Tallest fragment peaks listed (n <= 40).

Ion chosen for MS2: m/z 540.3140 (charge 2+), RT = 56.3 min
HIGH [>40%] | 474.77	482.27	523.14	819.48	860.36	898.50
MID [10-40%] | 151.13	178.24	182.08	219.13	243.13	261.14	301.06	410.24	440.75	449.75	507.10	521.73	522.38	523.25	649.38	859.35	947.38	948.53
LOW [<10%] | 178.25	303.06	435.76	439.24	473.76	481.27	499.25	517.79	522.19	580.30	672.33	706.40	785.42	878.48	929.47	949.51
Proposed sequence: RPANPLGIEI
Confidence in the match: 99%
Other possibilities: none found
Modified residues: none
Monoisotopic mass: 1078.6135 Da
Share of listed intensity explained: 26%
Cleavages seen: 5 of 9
Protein: Exocyst complex component 2 (EXOC2, Q96KP1)
Neutral mass: 1078.613 Da
Annotated peaks: 819.48 -> b8, 474.77 -> b9++, 243.13 -> y2-H2O, 410.24 -> b8++, 948.53 -> b9, 649.38 -> b6, 261.14 -> y2, 439.24 -> b4, 706.40 -> b7

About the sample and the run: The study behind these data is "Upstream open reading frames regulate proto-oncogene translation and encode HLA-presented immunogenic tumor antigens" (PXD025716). The origin of the sample is Homo sapiens. These peptides were analyzed without prior protease digestion. The technique used to fragment the peptides was CID.